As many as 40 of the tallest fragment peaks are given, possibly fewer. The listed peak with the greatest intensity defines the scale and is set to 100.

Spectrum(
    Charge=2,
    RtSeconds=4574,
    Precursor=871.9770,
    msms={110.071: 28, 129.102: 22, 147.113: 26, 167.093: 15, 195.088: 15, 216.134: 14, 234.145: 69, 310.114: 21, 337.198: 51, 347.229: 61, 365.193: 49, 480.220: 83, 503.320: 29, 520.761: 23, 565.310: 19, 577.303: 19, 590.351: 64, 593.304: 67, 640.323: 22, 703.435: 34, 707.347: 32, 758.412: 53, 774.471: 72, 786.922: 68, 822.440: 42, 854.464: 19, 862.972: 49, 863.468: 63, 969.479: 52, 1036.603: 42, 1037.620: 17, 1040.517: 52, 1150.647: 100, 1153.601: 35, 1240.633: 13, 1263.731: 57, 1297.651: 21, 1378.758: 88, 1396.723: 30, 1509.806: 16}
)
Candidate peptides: {"VAGHDINYVALSGVLSK": "99%"}
Elemental formula: C78H127N21O24; Calculated mass: 1741.9363 Da; Precursor error: +1.8 ppm; Explained intensity: 98%; Cleavages seen: 15 of 16; Species: Rattus norvegicus; Precursor neutral mass: 1741.939 Da; Stretches of unproven order: Y8-V9
Ions assigned: 110.07 -> immonium H; 129.10 -> y1-H2O+; 147.11 -> y1+; 167.09 -> int GH-CO; 195.09 -> int GH; 216.13 -> y2-H2O+; 234.15 -> y2+; 310.11 -> int GHD; 337.20 -> a4+; 347.23 -> y3+; 365.19 -> b4+; 480.22 -> b5+; 503.32 -> y5+; 520.76 -> b10++; 565.31 -> a6+; 577.30 -> b11++; 590.35 -> y6+; 593.30 -> b6+; 640.32 -> b13-H2O++; 703.44 -> y7+; 707.35 -> b7+; 758.41 -> y14++; 774.47 -> y8+; 786.92 -> y15++; 822.44 -> y16++; 862.97 -> parent-H2O++; 863.47 -> parent-NH3++; 969.48 -> b9+; 1036.60 -> y10+; 1040.52 -> b10+; 1150.65 -> y11+; 1153.60 -> b11+; 1240.63 -> b12+; 1263.73 -> y12+; 1297.65 -> b13+; 1378.76 -> y13+; 1396.72 -> b14+; 1509.81 -> b15+

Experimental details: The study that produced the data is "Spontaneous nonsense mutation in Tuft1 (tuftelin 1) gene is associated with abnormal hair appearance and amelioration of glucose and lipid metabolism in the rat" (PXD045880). The sample was obtained from Rattus norvegicus. The sample: strain: BXH6 recombinant inbred; material: liver; genotype: Tuft1 nonsense mutant. Peptides were generated by digestion with trypsin. Peptides were fragmented with HCD and the spectra were recorded on Orbitrap Exploris 480.